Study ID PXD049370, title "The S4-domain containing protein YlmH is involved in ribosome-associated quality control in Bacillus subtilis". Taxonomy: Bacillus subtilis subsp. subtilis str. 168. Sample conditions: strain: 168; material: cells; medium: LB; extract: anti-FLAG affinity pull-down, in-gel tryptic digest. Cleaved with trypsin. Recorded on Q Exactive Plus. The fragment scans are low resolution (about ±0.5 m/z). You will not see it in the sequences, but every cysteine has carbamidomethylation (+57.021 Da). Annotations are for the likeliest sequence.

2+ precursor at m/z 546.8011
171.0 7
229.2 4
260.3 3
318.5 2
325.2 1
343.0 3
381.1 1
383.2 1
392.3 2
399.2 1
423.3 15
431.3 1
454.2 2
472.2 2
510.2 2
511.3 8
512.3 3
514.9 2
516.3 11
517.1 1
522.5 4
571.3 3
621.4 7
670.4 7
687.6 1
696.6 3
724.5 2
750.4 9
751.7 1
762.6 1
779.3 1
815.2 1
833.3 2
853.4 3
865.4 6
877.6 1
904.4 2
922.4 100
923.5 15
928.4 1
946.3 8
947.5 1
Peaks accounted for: 260.3 is y2; 423.3 is y3; 522.5 is y4; 621.4 is y5; 750.4 is y6; 865.4 is y7; 922.4 is y8; 511.3 is y9 2+; 171.0 is b2; 343.0 is b4; 472.2 is b5; 571.3 is b6; 670.4 is b7; 833.3 is b8; 946.3 is b9; 904.4 is y8-H2O; 923.5 is y8 iso1; 947.5 is b9 iso1
Candidate: AVGN[Deamidated]EVVYLK (0.99)
Mods: deamidation on N4
Formula: C50H81N11O16
Calculated monoisotopic mass: 1091.5863 Da
Error: +1.3 ppm
Bond coverage: 9 of 9
Protein's organism: Bacillus subtilis